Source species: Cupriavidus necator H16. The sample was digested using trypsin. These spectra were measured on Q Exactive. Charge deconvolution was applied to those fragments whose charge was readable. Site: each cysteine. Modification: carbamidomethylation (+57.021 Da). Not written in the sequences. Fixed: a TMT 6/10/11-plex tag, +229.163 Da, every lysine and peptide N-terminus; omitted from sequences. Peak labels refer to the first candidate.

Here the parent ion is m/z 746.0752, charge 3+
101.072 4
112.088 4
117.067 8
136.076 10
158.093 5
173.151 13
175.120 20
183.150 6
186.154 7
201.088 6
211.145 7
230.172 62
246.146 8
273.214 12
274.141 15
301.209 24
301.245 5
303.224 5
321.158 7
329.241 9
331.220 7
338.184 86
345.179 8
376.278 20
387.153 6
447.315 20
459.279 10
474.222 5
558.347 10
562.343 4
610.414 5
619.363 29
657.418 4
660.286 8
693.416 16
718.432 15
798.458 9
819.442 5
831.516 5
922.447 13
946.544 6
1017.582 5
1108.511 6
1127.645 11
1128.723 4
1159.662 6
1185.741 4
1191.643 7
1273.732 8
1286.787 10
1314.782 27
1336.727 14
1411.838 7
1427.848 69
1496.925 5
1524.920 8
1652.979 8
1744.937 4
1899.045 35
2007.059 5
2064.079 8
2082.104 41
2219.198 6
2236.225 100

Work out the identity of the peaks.
175.120 → y_1
338.184 → y_2
922.447 → y_7
1108.511 → y_9
331.220 → b_1
459.279 → b_2
558.347 → b_3
657.418 → b_4
1128.723 → b_6
1185.741 → b_7
1314.782 → b_8
1411.838 → b_9
1524.920 → b_10
1652.979 → b_11
1899.045 → b_13
158.093 → y_1-NH3
321.158 → y_2-NH3
303.224 → a_1
1286.787 → a_8
1496.925 → a_10
2236.225 → precursor
101.072 → imm Q
112.088 → imm R-NH3
136.076 → imm Y
230.172 → whole tag

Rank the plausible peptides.
TQVVNKGEPIQMDYR, near certain

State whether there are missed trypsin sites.
The sequence shows 1: after K6.

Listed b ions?
b1, b2, b3, b4, b6, b7, b8, b9, b10, b11 and b13.

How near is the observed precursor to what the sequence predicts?
Error -2.2 ppm vs. calculated m/z 746.0769.